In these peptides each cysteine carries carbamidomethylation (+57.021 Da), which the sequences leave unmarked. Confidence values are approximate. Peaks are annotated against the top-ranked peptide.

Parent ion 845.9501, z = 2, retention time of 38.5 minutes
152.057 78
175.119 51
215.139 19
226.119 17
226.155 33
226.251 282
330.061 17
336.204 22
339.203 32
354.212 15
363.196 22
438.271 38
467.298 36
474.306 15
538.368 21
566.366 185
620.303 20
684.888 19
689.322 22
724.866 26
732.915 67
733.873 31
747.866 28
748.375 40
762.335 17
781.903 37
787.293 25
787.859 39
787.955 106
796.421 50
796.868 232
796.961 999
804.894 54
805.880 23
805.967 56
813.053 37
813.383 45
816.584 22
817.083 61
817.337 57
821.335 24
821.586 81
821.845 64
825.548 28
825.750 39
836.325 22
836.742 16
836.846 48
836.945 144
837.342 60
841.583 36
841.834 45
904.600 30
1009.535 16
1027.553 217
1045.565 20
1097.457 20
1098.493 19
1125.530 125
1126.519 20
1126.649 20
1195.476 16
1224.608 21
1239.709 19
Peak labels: 175.12 (y1 +R), 363.20 (y3 +TS), 620.30 (y5 +QE), 787.29 (y6 +S[Phospho]), 1125.53 (y9 +PLK), 1224.61 (y10 +V), 781.90 (y13++ +PQL), 226.16 (b2 +KP), 354.21 (b3 +Q), 467.30 (b4 +L), 566.37 (b5 +V), 904.60 (b8 +PLK), 689.32 (y6-H3PO4), 1027.55 (y9-H3PO4), 1239.71 (y11-H3PO4), 724.87 (y12-NH3++), 732.92 (y13-H3PO4++), 336.20 (b3-H2O), 538.37 (a5), 796.96 (precursor-H3PO4++), 836.95 (precursor-H2O++), 226.12 (int. PQ), 339.20 (int. PQL), 438.27 (int. PQLV)
Leading candidate: KPQLVPLKS[Phospho]QETSR
Posterior probability: 98%
Lower-ranked matches: none close
Modifications: phosphorylation on S9
Chemical formula: C70H124N21O25P
Calculated monoisotopic mass: 1689.8815 Da
Error: +2.5 ppm
Share of listed intensity explained: 54%
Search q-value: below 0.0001
Observed mass: 1689.886 Da

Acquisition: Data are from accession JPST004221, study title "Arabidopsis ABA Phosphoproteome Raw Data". Derived from Arabidopsis thaliana. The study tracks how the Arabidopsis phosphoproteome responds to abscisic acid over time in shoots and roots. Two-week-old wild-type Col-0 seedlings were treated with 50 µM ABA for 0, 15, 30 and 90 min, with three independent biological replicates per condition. Experimental condition: strain: Col-0; genotype: wild type; material: root; treatment: abscisic acid (ABA); dose: 50 µM; time: 0 min; extract: phosphopeptide enrichment (HAMMOC). The peptides result from digestion with trypsin. Acquisition details: instrument Q Exactive, fragmentation HCD.